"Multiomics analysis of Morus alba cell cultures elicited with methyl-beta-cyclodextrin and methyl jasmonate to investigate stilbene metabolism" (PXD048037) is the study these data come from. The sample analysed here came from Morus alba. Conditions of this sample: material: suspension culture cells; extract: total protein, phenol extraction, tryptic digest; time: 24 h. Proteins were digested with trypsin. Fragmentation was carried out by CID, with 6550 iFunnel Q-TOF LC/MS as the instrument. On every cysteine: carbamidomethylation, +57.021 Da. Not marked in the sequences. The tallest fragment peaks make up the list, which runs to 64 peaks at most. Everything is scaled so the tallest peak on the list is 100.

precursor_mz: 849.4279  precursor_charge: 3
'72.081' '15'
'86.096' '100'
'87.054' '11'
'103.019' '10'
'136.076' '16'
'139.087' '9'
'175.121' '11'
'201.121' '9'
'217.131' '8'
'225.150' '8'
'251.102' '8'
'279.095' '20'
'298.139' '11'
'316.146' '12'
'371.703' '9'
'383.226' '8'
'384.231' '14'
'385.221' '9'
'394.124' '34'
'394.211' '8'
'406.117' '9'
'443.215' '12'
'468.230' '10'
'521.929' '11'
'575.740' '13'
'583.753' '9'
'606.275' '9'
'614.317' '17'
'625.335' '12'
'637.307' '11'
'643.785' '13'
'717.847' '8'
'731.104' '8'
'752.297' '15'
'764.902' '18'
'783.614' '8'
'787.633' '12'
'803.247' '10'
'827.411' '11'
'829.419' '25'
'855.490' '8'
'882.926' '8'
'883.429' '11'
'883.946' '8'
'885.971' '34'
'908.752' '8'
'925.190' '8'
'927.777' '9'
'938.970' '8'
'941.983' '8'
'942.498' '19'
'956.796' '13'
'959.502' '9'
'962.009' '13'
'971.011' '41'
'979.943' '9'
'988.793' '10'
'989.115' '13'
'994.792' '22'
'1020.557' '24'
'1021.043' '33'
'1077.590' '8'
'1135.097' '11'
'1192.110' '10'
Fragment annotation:
175.121	y_1 +R
614.317	y_5
855.490	y_7 +LK
764.902	y_13^2
829.419	y_14^2 +E
885.971	y_15^2 +L
942.498	y_16^2 +I
971.011	y_17^2 +G
1020.557	y_18^2 +V
1192.110	y_21^2 +DDI
279.095	b_2 +YD
394.124	b_3 +D
606.275	b_5 +IV
962.009	y_17-H2O^2
251.102	a_2
72.081	immonium V
86.096	immonium L/I
87.054	immonium N
136.076	immonium Y
First choice: YDDIVGILETDDVKDLKPLNDR (confidence 90%)
Molecular formula: C111H180N28O40 | Monoisotopic mass: 2545.2912 Da | Explained intensity: 47% | Protein: 20 kDa chaperonin, chloroplastic (L484_004086, W9R4V1) | Precursor neutral mass: 2545.262 Da